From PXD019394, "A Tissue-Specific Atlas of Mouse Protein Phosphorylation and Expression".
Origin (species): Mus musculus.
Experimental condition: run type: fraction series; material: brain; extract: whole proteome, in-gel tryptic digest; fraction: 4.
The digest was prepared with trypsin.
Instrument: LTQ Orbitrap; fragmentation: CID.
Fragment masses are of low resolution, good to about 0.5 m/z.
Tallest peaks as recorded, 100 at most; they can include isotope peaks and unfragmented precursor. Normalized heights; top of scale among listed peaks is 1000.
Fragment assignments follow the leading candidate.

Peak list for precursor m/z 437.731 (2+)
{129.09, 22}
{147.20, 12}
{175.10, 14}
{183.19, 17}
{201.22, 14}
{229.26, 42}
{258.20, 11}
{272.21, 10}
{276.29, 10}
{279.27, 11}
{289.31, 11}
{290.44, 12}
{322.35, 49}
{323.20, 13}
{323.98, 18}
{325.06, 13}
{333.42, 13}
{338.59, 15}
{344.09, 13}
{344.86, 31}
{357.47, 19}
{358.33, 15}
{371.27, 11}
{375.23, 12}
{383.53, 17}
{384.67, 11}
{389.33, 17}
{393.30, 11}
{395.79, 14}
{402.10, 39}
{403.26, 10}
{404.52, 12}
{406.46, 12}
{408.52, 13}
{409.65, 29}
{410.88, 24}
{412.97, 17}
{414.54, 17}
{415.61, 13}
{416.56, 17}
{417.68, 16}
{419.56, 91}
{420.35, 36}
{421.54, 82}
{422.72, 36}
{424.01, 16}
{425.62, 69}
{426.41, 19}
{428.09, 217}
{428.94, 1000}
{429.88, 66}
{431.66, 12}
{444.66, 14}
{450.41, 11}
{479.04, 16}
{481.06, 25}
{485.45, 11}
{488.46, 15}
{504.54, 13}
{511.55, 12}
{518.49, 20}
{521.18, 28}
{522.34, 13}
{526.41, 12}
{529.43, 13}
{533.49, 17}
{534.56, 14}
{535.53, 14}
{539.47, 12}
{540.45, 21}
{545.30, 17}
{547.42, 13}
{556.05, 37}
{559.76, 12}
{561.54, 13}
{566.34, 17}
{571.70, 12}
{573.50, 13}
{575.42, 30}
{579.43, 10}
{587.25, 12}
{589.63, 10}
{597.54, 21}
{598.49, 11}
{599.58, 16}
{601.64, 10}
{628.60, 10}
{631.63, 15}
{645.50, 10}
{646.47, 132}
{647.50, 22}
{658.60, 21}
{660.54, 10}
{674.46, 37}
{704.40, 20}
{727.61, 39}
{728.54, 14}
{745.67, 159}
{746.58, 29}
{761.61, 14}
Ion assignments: [(575.42, "y5"), (674.46, "y6"), (745.67, "y7"), (727.61, "y7-H2O"), (428.94, "parent-H2O 2+"), (728.54, "y7-H2O isotope"), (746.58, "y7 isotope")]
Call: EAVGELEK, probability 0.70; else LSRC(+57.02)NPK, probability 0.10; else none of these, probability 0.20
More than one peptide fits the precursor and some of the fragments.